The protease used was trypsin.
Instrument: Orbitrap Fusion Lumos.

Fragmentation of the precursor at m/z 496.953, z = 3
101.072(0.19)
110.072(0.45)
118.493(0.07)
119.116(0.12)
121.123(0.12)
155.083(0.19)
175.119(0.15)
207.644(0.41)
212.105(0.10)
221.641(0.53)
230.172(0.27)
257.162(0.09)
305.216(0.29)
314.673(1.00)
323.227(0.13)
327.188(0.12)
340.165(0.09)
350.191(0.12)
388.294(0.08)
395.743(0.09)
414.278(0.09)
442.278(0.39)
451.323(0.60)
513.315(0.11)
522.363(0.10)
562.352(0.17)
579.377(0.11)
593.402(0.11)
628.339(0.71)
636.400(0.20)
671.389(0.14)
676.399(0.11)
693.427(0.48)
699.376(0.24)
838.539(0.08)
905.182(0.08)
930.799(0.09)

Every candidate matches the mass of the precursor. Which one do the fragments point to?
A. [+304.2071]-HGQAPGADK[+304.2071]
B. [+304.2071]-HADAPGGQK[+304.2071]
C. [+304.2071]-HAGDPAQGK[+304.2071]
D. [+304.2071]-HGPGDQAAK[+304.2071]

Candidate B.

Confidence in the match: 0.99
Interpreted peaks: imm(Q) (101.072), imm(H) (110.072), int PG (155.083), int PGG (212.105), b1 2+ (221.641), b2 2+ (257.162), whole tag (305.216), b3 2+ (314.673), int PGGQ (340.165), b4 2+ (350.191), y5 2+ (395.743), a1 (414.278), b1 (442.278), y1 (451.323), b2 (513.315), y2-NH3 (562.352), y2 (579.377), b3 (628.339), y3 (636.400), y4-NH3 (676.399), y4 (693.427), b4 (699.376)